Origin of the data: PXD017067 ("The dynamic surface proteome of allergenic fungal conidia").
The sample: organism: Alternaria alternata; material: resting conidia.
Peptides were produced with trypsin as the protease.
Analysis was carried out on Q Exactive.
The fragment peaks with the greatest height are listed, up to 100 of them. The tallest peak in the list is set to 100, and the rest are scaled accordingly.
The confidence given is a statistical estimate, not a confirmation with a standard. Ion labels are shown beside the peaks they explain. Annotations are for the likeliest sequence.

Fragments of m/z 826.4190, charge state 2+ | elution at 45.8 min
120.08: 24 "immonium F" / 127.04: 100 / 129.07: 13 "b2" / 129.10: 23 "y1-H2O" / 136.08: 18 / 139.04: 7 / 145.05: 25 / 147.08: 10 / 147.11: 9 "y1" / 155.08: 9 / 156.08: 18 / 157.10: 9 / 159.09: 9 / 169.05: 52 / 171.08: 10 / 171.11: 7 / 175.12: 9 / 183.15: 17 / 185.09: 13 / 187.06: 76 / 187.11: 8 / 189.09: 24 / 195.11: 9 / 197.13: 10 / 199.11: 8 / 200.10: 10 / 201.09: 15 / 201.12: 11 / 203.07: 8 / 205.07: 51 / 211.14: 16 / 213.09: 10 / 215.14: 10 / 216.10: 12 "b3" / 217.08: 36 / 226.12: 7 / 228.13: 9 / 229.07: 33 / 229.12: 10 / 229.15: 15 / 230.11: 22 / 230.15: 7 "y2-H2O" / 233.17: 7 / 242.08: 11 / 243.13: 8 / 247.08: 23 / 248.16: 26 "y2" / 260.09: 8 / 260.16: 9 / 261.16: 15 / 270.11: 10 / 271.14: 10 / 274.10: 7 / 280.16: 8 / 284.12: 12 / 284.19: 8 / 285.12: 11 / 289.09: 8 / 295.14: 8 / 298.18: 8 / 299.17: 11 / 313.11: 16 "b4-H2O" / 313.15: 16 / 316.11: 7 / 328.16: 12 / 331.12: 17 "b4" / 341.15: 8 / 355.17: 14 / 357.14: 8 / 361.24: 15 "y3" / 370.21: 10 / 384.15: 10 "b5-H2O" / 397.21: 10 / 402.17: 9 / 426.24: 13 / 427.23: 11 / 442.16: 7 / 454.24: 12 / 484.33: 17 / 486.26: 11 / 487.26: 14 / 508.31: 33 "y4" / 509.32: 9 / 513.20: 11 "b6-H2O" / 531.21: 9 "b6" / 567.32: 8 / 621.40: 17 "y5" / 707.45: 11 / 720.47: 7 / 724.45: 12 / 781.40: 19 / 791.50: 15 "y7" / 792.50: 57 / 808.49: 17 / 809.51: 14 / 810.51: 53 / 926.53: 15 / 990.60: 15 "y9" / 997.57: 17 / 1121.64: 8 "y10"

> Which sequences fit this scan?
AGSDAEMAQAVIFLTK (near certain)